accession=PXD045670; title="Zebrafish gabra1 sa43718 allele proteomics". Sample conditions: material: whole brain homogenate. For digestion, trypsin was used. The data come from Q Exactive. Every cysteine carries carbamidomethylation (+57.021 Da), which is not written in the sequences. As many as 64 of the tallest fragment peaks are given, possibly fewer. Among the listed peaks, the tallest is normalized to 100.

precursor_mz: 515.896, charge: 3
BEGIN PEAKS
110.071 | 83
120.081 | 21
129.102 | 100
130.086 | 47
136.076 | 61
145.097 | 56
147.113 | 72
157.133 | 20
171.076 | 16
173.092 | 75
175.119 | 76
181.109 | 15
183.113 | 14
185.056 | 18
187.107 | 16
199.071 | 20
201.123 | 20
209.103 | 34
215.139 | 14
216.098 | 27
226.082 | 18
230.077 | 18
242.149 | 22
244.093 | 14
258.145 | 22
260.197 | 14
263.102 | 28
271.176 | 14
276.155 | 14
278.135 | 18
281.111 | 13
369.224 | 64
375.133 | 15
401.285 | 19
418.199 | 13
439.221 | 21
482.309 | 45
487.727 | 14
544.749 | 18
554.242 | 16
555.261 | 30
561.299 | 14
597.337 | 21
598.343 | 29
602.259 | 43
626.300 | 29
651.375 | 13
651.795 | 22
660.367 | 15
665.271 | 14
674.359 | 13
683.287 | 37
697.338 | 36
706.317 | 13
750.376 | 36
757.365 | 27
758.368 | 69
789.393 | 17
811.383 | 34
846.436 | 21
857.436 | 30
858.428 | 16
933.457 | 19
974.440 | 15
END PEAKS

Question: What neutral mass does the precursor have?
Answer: 1544.666 Da, where the mass equals 3 times (m/z − 1.00728).

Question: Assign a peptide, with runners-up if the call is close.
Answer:
* NEVDNYKEDYEK (secure)

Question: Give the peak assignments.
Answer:
ion	m/z
y1	147.113
y2	276.155
y3	439.221
y4	554.242
y5	683.287
y6	811.383
y7	974.440
y7++	487.727
y8++	544.749
y9++	602.259
y10++	651.795
b2	244.093
y1-H2O	129.102
y1-NH3	130.086
y2-H2O	258.145
y5-H2O	665.271
b2-H2O	226.082
a2	216.098
immonium Y	136.076